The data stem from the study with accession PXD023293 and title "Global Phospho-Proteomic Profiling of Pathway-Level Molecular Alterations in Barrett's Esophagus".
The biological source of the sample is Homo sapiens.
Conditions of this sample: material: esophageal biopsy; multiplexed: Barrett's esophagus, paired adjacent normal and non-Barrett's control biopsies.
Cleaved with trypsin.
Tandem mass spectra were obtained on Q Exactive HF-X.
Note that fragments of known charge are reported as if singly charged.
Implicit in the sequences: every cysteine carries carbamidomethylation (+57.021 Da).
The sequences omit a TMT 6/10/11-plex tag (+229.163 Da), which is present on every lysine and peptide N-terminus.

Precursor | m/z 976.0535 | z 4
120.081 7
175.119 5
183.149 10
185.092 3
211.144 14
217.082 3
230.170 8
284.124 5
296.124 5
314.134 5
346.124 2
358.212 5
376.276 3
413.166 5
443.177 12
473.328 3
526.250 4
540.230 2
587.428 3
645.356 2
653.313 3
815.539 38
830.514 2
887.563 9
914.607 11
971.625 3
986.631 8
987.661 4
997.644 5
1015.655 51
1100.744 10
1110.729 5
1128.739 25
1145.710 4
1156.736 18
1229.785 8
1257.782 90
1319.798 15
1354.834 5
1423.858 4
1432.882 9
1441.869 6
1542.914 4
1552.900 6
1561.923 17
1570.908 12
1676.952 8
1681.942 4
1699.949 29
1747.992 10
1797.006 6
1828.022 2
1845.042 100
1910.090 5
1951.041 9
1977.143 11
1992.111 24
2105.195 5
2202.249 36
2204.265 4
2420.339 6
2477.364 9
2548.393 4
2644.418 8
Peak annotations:
imm F: 120.08
y1: 175.12
internal-PL-CO: 183.15
internal-PS: 185.09
internal-PL: 211.14
internal-SE: 217.08
cleaved tag: 230.17
internal-PAD: 284.12
internal-EPS-H2O: 296.12
internal-EPS: 314.13
internal-SEE: 346.12
internal-PLF: 358.21
internal-PADE: 413.17
internal-EPSE: 443.18
internal-PADEL: 526.25
internal-PSEEP: 540.23
b1: 587.43
internal-PSEEPL: 653.31
b3: 815.54
y6: 887.56
b4: 914.61
y7: 986.63
a5: 987.66
b5-H2O: 997.64
b5: 1015.66
a6: 1100.74
b6-H2O: 1110.73
b6: 1128.74
y9: 1156.74
a7: 1229.79
b7: 1257.78
y10: 1319.80
b8: 1354.83
b9-H2O: 1423.86
y11: 1432.88
b9: 1441.87
a10: 1542.91
b10-H2O: 1552.90
y12: 1561.92
b10: 1570.91
y13: 1676.95
b11-H2O: 1681.94
b11: 1699.95
y14: 1747.99
b12: 1797.01
y15-NH3: 1828.02
y15: 1845.04
b13: 1910.09
y16: 1992.11
y17: 2105.20
y18: 2202.25
y22: 2644.42
Best match: KLDVTIEPSEEPLFPADELYGIVGANLKR - confident, 99%
Monoisotopic mass: 3900.1857 Da | Cleavages seen: 22 of 28 | Protein: Methylcrotonoyl-CoA carboxylase beta chain, mitochondrial (MCCC2, Q9HCC0) | Protein positions: 299-327 | Taxon: Homo sapiens | Precursor neutral mass: 3900.185 Da | Stretches of unproven order: L2-D3, G21-I22, G24-K28